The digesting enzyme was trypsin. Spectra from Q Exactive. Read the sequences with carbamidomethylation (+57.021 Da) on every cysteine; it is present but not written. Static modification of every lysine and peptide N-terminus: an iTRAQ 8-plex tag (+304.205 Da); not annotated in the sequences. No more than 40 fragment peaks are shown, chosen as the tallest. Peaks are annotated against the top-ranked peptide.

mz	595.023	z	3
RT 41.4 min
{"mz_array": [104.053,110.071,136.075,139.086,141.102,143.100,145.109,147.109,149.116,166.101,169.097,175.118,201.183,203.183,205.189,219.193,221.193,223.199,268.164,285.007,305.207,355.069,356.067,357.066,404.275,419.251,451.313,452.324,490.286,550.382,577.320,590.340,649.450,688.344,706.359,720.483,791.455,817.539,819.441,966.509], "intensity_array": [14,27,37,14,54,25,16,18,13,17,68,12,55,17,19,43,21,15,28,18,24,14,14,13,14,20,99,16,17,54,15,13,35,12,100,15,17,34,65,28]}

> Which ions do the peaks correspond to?
451.313 y1 +K, 550.382 y2 +V, 649.450 y3 +V, 720.483 y4 +A, 817.539 y5 +P, 419.251 b1 +N, 490.286 b2 +A, 577.320 b3 +S, 706.359 b4 +E, 819.441 b5 +L, 966.509 b6 +F, 688.344 b4-H2O, 141.102 int PA-CO, 169.097 int PA, 268.164 int PAV, 305.207 cleaved tag

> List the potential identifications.
NASELFPAVVK
ID confidence: 99%

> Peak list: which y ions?
y1, y2, y3, y4 and y5.